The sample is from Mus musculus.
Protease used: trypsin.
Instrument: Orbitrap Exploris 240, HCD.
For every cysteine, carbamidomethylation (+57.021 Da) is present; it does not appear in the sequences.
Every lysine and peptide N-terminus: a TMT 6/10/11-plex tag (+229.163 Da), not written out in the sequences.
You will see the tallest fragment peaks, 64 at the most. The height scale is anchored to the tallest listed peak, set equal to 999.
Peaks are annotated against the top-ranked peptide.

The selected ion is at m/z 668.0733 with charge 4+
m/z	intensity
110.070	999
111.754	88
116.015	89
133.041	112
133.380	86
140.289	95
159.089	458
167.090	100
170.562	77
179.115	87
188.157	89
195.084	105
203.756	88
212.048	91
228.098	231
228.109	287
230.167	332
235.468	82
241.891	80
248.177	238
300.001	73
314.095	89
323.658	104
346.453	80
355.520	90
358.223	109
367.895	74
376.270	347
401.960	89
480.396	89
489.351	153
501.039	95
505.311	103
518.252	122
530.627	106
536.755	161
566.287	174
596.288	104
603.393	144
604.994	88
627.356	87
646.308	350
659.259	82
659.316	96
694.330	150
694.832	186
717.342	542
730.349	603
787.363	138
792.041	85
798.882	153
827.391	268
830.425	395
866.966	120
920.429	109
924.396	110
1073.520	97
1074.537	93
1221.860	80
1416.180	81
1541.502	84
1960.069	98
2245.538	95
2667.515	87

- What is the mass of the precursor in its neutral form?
  A neutral mass of 2668.264 Da follows from (m/z − 1.00728) × 4.

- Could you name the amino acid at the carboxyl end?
  Residue: lysine (K).

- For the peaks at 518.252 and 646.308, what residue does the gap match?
  Gap of 128.056 observed, consistent with residue mass 128.059 for glutamine (Q).

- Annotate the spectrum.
  * 376.270 = y1
* 505.311 = y2
* 566.287 = y6²⁺
* 659.316 = y8²⁺
* 694.832 = y9²⁺
* 730.349 = y10²⁺
* 798.882 = y11²⁺
* 827.391 = y12²⁺
* 920.429 = y13²⁺
* 358.223 = b1
* 518.252 = b2
* 646.308 = b3
* 717.342 = b4
* 830.425 = b5
* 1073.520 = b7
* 167.090 = int GH-CO
* 195.084 = int GH
* 110.070 = immonium H
* 133.041 = immonium C(cam)
* 159.089 = immonium W
* 230.167 = intact tag

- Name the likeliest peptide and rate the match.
  QCQALWGHAAADRFCYEK
How sure: 0.99

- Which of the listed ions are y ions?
  y1, y2, y6, y8, y9, y10, y11, y12 and y13.

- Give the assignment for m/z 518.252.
  The peak at m/z 518.252 is b2: the first 2 residues (QC), charge 1+.

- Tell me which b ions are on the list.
  b1, b2, b3, b4, b5 and b7.